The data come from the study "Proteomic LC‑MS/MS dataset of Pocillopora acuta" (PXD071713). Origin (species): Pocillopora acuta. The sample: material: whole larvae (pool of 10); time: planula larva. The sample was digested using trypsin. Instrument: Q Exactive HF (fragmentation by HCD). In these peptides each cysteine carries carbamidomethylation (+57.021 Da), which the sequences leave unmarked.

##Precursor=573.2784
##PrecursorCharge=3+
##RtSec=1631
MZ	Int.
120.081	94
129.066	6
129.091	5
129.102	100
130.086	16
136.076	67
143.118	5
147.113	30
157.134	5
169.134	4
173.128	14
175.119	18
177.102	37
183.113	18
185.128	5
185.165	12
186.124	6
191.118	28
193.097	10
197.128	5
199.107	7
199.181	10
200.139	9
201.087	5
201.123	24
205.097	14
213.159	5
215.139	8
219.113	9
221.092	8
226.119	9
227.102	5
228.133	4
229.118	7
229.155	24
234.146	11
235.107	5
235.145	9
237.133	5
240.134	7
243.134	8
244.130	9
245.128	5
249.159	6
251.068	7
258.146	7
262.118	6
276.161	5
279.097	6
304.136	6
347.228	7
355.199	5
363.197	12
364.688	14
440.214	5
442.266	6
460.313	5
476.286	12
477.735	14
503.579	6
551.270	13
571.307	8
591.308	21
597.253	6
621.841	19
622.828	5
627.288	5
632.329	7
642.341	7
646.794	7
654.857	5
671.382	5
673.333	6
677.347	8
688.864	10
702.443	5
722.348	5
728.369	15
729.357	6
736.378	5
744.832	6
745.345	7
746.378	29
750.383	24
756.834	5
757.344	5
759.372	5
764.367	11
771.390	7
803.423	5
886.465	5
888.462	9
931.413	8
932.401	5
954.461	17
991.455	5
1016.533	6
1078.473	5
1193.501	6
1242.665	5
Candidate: [Gln->pyro-Glu]-QVYDKFPEHDLTSR (confident)
Mods: cyclisation to pyroglutamate on the N-terminus
Molecular formula: C77H112N20O25
Calculated mass: 1716.8107 Da
Mass error: +1.5 ppm
Neutral mass: 1716.813 Da
Assignments:
120.081: imm F
136.076: imm Y
175.119: y1
183.113: a2
193.097: b2-H2O
245.128: y2-NH3
363.197: y3
364.688: y6 2+
476.286: y4
477.735: y8 2+
551.270: y9 2+
591.308: y5
728.369: y6
745.345: y12-H2O 2+
764.367: b6
954.461: y8
Probably mixed in: KEALEAENQELLLSK (3+), giving y1 147.113, y2 234.146, b2 258.146, y3 347.228, b4 442.266, y4 460.313, b5 571.307, b6 642.341, y6 702.443, b7 771.390